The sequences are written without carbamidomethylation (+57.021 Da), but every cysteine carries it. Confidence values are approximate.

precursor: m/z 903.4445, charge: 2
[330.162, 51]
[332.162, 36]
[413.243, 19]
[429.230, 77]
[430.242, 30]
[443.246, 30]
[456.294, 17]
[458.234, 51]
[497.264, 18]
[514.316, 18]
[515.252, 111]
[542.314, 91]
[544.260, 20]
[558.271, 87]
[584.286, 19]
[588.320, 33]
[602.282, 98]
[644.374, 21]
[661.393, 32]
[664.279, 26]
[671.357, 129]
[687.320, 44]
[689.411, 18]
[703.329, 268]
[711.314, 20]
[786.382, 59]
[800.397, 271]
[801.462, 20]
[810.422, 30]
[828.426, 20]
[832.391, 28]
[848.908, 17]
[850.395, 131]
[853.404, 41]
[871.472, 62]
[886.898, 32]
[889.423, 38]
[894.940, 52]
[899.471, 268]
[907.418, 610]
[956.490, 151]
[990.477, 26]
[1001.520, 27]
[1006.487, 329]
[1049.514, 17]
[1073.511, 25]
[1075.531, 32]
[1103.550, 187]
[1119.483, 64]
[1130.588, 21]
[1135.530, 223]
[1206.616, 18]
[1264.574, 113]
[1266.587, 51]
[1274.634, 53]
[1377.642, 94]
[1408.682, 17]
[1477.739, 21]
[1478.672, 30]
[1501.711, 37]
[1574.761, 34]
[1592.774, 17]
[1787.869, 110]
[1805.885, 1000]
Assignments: 458.234: y_4 | 515.252: y_5 | 602.282: y_6 | 703.329: y_7 | 850.395: y_8 | 907.418: y_9 | 1006.487: y_10 | 1135.530: y_11 | 1264.574: y_12 | 1377.642: y_13 | 330.162: b_3 | 429.230: b_4 | 542.314: b_5 | 671.357: b_6 | 800.397: b_7 | 899.471: b_8 | 956.490: b_9 | 1103.550: b_10 | 1574.761: b_15 | 832.391: y_8-H2O | 889.423: y_9-H2O | 514.316: a_5 | 871.472: a_8 | 894.940: precursor-NH3(2+) | 1805.885: precursor
Hits:
1. ITDVLEEVGFTSGPEGR | secure, 99%
Elemental formula: C78H124N20O29
Calculated mass: 1804.8843 Da
Precursor error: -5.5 ppm
Intensity explained: 78%
Cleavages seen: 12 of 16
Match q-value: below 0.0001
Taxon: Periconia digitata
Order not shown by the fragments: I1-D3, P14-E15, G16-R17

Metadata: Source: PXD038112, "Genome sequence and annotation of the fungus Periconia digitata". Organism: Periconia digitata. Recorded for this sample: strain: Y3 (CNCM I-4278); material: mycelium. Proteolysis was carried out with trypsin. Note that the instrument was timsTOF Pro.